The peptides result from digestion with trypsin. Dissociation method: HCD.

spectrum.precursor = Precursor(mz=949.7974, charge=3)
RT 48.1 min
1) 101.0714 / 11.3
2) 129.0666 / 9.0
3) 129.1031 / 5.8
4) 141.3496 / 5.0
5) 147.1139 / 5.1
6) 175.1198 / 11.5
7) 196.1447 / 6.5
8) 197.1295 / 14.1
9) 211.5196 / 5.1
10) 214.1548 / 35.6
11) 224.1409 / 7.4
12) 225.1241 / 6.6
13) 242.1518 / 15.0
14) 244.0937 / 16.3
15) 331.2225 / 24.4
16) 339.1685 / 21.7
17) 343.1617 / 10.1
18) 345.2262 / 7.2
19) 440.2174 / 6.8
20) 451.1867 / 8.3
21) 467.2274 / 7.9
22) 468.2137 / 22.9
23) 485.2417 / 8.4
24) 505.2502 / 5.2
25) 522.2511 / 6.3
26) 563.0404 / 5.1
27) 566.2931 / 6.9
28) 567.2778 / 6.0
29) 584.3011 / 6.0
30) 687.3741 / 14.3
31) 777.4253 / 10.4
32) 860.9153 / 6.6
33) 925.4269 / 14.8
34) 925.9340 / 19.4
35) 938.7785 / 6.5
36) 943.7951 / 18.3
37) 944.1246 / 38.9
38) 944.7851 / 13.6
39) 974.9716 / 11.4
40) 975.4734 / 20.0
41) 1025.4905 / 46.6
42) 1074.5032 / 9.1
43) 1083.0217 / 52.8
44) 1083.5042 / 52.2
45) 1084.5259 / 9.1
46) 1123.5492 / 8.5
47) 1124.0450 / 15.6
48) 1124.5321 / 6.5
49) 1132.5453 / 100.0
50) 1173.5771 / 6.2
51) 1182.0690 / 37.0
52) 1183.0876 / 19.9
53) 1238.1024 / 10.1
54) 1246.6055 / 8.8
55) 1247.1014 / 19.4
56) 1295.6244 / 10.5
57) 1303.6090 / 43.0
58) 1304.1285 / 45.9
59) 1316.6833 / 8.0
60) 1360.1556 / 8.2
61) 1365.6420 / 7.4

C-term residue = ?
It is arginine (R).

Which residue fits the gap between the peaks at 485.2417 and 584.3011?
Spacing 99.0594 -> valine (V), residue mass 99.0684.

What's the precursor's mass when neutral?
Computed: 2846.370 Da. Method: (m/z − 1.00728) × 3.

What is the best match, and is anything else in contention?
QLNEVVDTVEENVSTEKEQETDRR
Confidence: 99%

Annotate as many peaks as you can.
{"101.0714": "a1", "175.1198": "y1", "214.1548": "a2", "224.1409": "b2-H2O", "225.1241": "b2-NH3", "242.1518": "b2", "244.0937": "int NE", "331.2225": "y2", "339.1685": "b3-NH3", "343.1617": "int NEV", "467.2274": "y7++", "468.2137": "b4-NH3", "485.2417": "b4", "566.2931": "b5-H2O", "567.2778": "b5-NH3", "584.3011": "b5", "860.9153": "y14++", "925.4269": "y15++", "925.9340": "y15++ iso1", "943.7951": "parent-H2O+++", "944.1246": "parent-NH3+++", "974.9716": "y16++", "975.4734": "y16++ iso1", "1025.4905": "y17++", "1074.5032": "y18-NH3++", "1083.0217": "y18++", "1123.5492": "y19-H2O++", "1124.0450": "y19-NH3++", "1132.5453": "y19++", "1173.5771": "y20-NH3++", "1182.0690": "y20++", "1238.1024": "y21-NH3++", "1246.6055": "y21++", "1247.1014": "y21++ iso1", "1303.6090": "y22++", "1360.1556": "y23++"}

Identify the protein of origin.
Ribosome assembly protein RSM22, mitochondrial (RSM22, P36056), residues 212 to 235.

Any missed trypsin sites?
It contains 2, located after K17 and R23.